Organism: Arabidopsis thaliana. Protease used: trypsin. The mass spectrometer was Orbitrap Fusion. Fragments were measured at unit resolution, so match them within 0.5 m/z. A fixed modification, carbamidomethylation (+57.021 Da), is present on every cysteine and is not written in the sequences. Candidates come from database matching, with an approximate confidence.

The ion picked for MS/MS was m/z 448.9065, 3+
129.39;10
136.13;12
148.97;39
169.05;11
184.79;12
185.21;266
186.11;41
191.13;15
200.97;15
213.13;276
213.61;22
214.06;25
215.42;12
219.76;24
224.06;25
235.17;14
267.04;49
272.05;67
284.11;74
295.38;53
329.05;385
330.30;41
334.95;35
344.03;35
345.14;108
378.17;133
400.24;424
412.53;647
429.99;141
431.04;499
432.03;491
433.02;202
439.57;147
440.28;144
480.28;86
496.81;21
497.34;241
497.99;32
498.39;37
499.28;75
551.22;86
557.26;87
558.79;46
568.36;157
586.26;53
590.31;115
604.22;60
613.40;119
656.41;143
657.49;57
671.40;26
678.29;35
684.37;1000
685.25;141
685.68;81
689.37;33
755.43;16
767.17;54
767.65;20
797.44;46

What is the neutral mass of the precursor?
1343.698 Da [(m/z − 1.00728) × 3].

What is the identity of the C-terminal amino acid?
Arginine [R].

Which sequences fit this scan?
RGTEIVVCTPGR [98%]

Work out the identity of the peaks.
329.05  y3 or b6 2+
345.14  y6 2+
378.17  b7 2+
429.99  y4
557.26  b5 or b10 2+
590.31  y5
656.41  b6
657.49  b6 isotope
689.37  y6
755.43  b7

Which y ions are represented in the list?
y4, y5 and y6.

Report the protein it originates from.
DEAD-box ATP-dependent RNA helicase 42 (RH42, Q8H0U8), residues 651 to 662; it is shared, with other genes numbering 8.

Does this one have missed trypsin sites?
The number of missed sites is 1: after R1.

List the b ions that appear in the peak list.
b6 and b7.